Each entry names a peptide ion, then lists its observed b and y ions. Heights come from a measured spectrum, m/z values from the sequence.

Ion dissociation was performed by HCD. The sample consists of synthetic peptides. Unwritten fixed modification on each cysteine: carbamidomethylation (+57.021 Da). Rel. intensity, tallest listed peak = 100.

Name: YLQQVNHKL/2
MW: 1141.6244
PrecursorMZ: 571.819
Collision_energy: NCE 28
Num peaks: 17
260.1969 25 y2
277.1547 61 b2
369.7165 2 y6++
397.2558 21 y3
405.2133 26 b3
433.7458 71 y7++
490.2878 68 y8++
506.2722 31 b8++
511.2987 39 y4
533.2719 16 b4
610.3671 35 y5
632.3402 10 b5
738.4257 56 y6
746.3832 3 b6
866.4843 100 y7
883.4421 12 b7
979.5684 12 y8

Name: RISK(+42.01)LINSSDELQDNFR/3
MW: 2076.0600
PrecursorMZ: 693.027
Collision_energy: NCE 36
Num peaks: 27
175.1190 18 y1
264.1686 11 b4++
270.1924 4 b2
320.7107 6 b5++
322.1874 10 y2
357.2245 4 b3
377.2527 1 b6++
436.2303 46 y3
477.7902 7 b8++
527.3300 70 b4
551.2573 44 y4
640.4141 100 b5
679.3158 70 y5
753.4981 60 b6
792.3999 48 y6
867.5411 34 b7
921.4424 32 y7
954.5731 8 b8
1036.4694 33 y8
1041.6051 5 b9
1123.5015 22 y9
1156.6321 24 b10
1210.5334 16 y10
1285.6747 17 b11
1324.5764 20 y11
1398.7587 1 b12
1437.6605 2 y12

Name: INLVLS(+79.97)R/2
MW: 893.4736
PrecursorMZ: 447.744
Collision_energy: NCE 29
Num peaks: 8
175.1190 11 y1
228.1343 100 b2
341.2183 19 b3
342.1173 3 y2
455.2014 4 y3
554.2698 13 y4
667.3539 19 y5
781.3968 21 y6

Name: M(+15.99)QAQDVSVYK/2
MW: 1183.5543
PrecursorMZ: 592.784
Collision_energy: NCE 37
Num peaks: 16
147.1128 52 y1
276.1013 50 b2
310.1761 100 y2
347.1384 30 b3
409.2445 22 y3
455.2375 1 y8++
475.1969 5 b4
496.2766 57 y4
590.2239 9 b5
595.3450 35 y5
689.2923 3 b6
710.3719 32 y6
776.3243 2 b7
838.4305 25 y7
909.4677 51 y8
1037.5262 2 y9

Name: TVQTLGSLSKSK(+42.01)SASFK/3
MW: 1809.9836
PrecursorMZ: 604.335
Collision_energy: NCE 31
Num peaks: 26
147.1128 16 y1
201.1234 40 b2
270.1448 1 y5++
294.1812 10 y2
329.1819 10 b3
381.2133 8 y3
430.2296 5 b4
452.2504 2 y4
462.7611 3 y8++
506.2771 17 y9++
539.2824 12 y5
562.8192 16 y10++
606.3351 20 y11++
634.8459 90 y12++
691.3879 53 y13++
709.3879 8 y6
741.9117 97 y14++
796.4199 29 y7
805.9410 100 y15++
855.4753 5 y16++
924.5149 12 y8
1011.5469 29 y9
1124.6310 8 y10
1211.6631 5 y11
1268.6844 17 y12
1381.7686 7 y13

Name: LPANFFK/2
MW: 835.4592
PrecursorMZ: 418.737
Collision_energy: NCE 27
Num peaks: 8
147.1128 4 y1
211.1441 3 b2
294.1812 3 y2
362.1949 100 y6++
441.2496 3 y3
555.2925 7 y4
626.3297 24 y5
723.3824 41 y6

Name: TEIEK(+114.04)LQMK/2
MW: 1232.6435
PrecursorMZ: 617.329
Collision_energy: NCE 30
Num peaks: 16
147.1128 20 y1
231.0975 100 b2
278.1533 21 y2
344.1816 11 b3
406.2119 13 y3
473.2242 4 b4
502.2839 36 y7++
519.2960 27 y4
566.8052 4 y8++
715.3621 6 b5
761.4338 43 y5
890.4764 80 y6
956.5048 3 b7
1003.5605 93 y7
1087.5452 4 b8
1132.6030 4 y8